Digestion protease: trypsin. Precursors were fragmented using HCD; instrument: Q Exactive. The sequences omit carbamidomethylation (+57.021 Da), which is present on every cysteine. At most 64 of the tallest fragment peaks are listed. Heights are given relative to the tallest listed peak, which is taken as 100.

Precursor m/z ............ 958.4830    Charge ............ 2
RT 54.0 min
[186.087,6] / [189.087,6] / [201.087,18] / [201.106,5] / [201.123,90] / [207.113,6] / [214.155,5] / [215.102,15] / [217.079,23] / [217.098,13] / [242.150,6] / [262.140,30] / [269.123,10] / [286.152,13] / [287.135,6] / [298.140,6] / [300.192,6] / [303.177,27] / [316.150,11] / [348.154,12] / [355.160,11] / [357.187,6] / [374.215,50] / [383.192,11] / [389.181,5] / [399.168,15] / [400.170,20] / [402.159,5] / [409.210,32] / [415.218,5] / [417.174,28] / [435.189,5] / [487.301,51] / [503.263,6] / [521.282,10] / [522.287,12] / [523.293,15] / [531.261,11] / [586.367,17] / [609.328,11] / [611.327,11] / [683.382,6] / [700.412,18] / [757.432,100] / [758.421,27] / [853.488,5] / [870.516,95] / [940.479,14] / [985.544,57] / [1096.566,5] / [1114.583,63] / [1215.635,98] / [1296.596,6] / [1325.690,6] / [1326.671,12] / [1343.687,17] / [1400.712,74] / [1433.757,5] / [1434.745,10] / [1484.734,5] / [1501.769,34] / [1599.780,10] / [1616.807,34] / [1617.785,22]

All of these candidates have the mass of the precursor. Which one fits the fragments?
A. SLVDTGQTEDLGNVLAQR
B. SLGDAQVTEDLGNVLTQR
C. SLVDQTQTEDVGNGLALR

A

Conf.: fairly confident
Identified fragments: y2 at 303.177; y3 at 374.215; y4 at 487.301; y5 at 586.367; y6 at 700.412; y7 at 757.432; y8 at 870.516; y9 at 985.544; y10 at 1114.583; y11 at 1215.635; y12 at 1343.687; y13 at 1400.712; y14 at 1501.769; b2 at 201.123; b3 at 300.192; b4 at 415.218; y2-NH3 at 286.152; y3-NH3 at 357.187; y6-NH3 at 683.382; y8-NH3 at 853.488; y10-H2O at 1096.566; y12-H2O at 1325.690; y12-NH3 at 1326.671; y14-NH3 at 1484.734; int. GQ at 186.087; int. VD at 215.102; int. TGQ-H2O at 269.123; int. TGQ at 287.135; int. VDT-H2O at 298.140; int. VDT at 316.150; int. DTGQ at 402.159